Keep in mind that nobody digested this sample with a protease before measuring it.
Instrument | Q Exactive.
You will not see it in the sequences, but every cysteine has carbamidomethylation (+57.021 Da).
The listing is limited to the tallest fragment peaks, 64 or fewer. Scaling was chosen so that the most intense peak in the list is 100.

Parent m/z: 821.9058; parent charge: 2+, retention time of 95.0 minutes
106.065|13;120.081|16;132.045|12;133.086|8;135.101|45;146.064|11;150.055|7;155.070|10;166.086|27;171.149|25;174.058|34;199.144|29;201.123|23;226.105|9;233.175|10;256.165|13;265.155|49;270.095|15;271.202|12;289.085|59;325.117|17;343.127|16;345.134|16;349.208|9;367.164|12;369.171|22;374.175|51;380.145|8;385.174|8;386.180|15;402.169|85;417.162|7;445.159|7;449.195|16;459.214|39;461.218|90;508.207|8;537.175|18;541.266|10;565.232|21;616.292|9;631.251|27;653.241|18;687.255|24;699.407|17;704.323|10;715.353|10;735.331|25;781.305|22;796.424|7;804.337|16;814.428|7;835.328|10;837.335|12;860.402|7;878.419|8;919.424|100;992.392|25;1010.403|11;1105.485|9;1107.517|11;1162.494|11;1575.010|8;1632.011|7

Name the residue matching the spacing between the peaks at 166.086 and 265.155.
Observed difference: 99.069. Matching residue: valine (V). Residue mass: 99.068.

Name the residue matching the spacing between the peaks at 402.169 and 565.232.
The observed gap, 163.063, agrees with the residue mass of tyrosine (Y), 163.063.

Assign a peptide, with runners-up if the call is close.
[+42.0106]-MDIYDTQTLGVVVF (prob. 99%)

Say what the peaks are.
120.081,F immonium
146.064,a1
166.086,y1
174.058,b1
256.165,internal GVV
265.155,y2
289.085,b2
374.175,a3
380.145,internal YDT
402.169,b3
508.207,internal YDTQ
565.232,b4
781.305,b6
1010.403,b8
1105.485,b9-H2O

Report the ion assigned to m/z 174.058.
The ion b1 gives the peak at m/z 174.058; it corresponds to the first residue (M), charge 1+.

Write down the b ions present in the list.
b1, b2, b3, b4, b6 and b8.

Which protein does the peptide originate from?
Ribosome-binding protein 1 (Rrbp1, Q99PL5), residues 1 to 14.